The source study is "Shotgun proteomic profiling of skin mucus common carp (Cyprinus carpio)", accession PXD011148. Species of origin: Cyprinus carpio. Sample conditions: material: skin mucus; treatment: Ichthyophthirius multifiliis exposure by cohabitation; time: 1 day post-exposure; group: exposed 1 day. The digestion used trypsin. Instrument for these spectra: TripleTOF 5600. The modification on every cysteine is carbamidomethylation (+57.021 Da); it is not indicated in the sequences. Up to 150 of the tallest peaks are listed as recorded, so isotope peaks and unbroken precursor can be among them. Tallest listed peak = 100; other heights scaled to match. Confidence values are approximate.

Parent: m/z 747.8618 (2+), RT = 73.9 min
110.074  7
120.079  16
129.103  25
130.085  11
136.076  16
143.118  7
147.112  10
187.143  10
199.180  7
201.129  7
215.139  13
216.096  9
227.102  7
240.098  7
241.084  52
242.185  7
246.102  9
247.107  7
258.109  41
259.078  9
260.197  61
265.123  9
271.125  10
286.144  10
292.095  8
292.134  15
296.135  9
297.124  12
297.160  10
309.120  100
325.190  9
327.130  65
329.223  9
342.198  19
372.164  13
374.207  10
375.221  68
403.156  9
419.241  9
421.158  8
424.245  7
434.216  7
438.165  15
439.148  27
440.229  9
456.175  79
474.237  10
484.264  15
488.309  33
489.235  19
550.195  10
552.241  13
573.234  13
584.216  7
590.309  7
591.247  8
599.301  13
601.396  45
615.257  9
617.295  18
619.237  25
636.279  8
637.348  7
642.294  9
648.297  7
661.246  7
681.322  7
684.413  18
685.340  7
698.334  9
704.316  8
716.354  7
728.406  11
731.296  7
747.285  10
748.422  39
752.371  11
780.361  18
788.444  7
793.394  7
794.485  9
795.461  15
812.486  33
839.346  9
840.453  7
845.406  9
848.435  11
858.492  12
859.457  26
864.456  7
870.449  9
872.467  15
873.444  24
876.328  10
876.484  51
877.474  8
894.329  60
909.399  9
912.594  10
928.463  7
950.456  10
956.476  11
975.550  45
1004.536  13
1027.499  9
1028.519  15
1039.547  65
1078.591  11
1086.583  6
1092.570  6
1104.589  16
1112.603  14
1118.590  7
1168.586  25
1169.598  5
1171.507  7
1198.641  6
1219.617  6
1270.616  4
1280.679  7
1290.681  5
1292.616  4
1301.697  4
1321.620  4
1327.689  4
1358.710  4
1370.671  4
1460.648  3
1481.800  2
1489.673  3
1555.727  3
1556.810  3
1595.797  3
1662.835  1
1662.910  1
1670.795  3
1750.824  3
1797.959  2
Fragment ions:
mz,ion
129.103,y1-H2O
130.085,y1-NH3
136.076,imm. Y
147.112,y1
216.096,int(SQ)
240.098,int(QE-H2O)
242.185,y2-H2O
258.109,int(QE)
260.197,y2
309.120,b3-H2O
327.130,b3
375.221,y3
438.165,b4-H2O
439.148,b4-NH3
456.175,b4
488.309,y4
489.235,int(M(+15.99)LLD)
601.396,y5
619.237,b5
812.486,y7-CH4SO
859.457,y7-NH3
876.328,b7-H2O
876.484,y7
894.329,b7
975.550,y8-CH4SO
1039.547,y8
1104.589,y9-CH4SO
1168.586,y9
1169.598,y9 iso1
Sequence: (-17.03)-QSQEYQM(+15.99)LLDIK (prob. 99%)
Elemental formula: C65H103N15O23S | Calculated mass: 1493.7072 Da | Precursor error: +1.2 ppm | Share of listed intensity explained: 49% | Bonds covered: 8 of 11 | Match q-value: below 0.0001